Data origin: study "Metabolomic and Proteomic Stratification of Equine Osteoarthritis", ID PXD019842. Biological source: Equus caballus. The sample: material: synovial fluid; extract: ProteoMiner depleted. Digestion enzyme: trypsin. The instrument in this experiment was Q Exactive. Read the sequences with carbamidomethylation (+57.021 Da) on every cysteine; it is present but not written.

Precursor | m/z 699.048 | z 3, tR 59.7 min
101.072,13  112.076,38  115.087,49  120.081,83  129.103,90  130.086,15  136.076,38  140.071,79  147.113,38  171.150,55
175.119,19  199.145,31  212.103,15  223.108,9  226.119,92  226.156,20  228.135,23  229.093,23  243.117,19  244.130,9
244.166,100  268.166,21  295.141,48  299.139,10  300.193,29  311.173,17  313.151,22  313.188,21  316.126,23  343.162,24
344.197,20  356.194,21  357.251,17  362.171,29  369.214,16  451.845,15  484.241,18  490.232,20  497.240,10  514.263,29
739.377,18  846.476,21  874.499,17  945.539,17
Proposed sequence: VVNNSPQPQSVVFDVQIPK 0.99
Formula: C94H151N25O29
Monoisotopic mass: 2094.1110 Da
Explained intensity: 55%
Bonds covered: 9 of 18
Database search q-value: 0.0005
Protein: Inter-alpha-trypsin inhibitor heavy chain 2 (ITIH2, F7DAF6)
Position in protein: 94-112
Measured neutral mass: 2094.122 Da
Order not fixed by the main ion series: N4-S5, P6-Q7, P8-V11, F13-Q16
Assignments: Q immonium 101.072 | F immonium 120.081 | y1-H2O 129.103 | y1-NH3 130.086 | y1 147.113 | a2 171.150 | b2 199.145 | y2-H2O 226.156 | y2 244.166 | int(SPQ-H2O) 295.141 | int(SPQ) 313.151 | b3 313.188 | int(NNS) 316.126 | int(DVQ) 343.162 | y3 357.251 | int(VFD) 362.171 | int(FDVQ) 490.232 | b5-NH3 497.240 | b5 514.263 | b7 739.377 | y7 846.476 | y8 945.539